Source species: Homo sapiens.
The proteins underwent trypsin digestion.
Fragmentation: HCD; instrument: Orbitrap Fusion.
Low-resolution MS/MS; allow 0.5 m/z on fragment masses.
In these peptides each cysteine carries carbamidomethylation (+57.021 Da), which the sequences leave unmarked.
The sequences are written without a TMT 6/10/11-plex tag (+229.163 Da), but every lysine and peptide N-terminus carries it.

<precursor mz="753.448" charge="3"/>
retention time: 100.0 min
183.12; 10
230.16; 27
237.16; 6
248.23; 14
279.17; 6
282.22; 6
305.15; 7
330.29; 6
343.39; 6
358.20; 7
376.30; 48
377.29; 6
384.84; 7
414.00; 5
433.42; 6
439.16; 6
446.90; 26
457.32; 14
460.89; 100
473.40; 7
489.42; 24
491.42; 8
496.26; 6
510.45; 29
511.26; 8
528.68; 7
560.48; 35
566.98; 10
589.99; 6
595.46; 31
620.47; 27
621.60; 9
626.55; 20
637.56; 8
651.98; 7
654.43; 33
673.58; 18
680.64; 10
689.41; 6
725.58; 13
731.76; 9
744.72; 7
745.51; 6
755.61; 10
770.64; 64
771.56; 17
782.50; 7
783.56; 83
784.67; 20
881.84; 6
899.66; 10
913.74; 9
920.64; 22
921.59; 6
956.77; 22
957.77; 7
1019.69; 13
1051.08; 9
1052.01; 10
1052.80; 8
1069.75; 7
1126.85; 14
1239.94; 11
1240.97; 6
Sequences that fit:
1. QVYYHVLGLGEPLALK (99%)
Mods: only the fixed ones; Monoisotopic mass: 2257.3240 Da; Share of listed intensity explained: 66%; Taxon: Homo sapiens; Precursor neutral mass: 2257.322 Da
Peak labels: a1 at 330.29, b1 at 358.20, y1 at 376.30, y1 isotope at 377.29, b2 at 457.32, b5 2+ at 460.89, y2 at 489.42, b6 2+ at 510.45, y3 at 560.48, b7 2+ at 566.98, b8 2+ at 595.46, b3 or y10 2+ at 620.47, b9 2+ at 651.98, y4 at 673.58, b10 2+ at 680.64, y5 at 770.64, y5 isotope at 771.56, b4 at 783.56, b4 isotope at 784.67, y6 at 899.66, b5 at 920.64, b5 isotope at 921.59, y7 at 956.77, y7 isotope at 957.77, b6 at 1019.69, y8 at 1069.75, y9 at 1126.85, y10 at 1239.94, y10 isotope at 1240.97